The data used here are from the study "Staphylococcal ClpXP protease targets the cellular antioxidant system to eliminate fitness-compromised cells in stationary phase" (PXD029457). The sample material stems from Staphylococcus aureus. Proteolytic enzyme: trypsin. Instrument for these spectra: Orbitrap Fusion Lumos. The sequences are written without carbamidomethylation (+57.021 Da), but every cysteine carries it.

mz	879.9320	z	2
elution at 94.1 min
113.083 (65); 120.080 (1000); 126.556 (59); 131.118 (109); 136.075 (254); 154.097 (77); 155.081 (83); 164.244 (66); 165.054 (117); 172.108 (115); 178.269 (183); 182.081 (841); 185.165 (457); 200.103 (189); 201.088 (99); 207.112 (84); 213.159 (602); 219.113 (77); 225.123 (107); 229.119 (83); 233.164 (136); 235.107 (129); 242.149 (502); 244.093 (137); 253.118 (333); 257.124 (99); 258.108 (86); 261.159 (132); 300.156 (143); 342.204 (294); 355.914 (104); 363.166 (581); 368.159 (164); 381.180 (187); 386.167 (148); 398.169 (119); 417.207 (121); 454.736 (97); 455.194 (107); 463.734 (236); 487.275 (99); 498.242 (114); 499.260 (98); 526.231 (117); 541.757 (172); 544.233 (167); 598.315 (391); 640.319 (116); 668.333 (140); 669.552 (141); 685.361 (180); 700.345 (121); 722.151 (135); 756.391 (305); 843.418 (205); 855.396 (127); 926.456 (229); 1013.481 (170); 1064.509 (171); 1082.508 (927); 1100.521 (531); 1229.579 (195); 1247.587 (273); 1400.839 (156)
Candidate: LVEAGQSASTSSFLQAY
Conf.: 0.99
Mods: none
Elemental formula: C77H119N19O28
Monoisotopic mass: 1757.8472 Da
Error: +1.3 ppm
Share of listed intensity explained: 64%
Backbone bonds with an ion: 9 of 16
Species: Staphylococcus aureus
Residues whose order the peaks leave open: L1-V2, A4-Q6, T10-L14
Fragment assignments: 120.08 is imm(F), 182.08 is y1, 213.16 is b2, 363.17 is y3-18, 1100.52 is b12-18, 242.15 is int(LQ), 185.17 is a2, 598.32 is b6, 253.12 is y2, 756.39 is b8, 342.20 is b3, 1247.59 is b13-18, 136.08 is imm(Y), 926.46 is b10-18, 843.42 is b9, 200.10 is int(QA), 381.18 is y3, 685.36 is b7, 1013.48 is b11-18, 386.17 is int(EAGQ), 300.16 is int(VEA), 668.33 is b7-17, 233.16 is int(FL-28), 261.16 is int(FL), 235.11 is y2-18, 172.11 is int(QA-28), 257.12 is int(AGQ), 201.09 is int(EA), 258.11 is int(EAG), 229.12 is int(VE)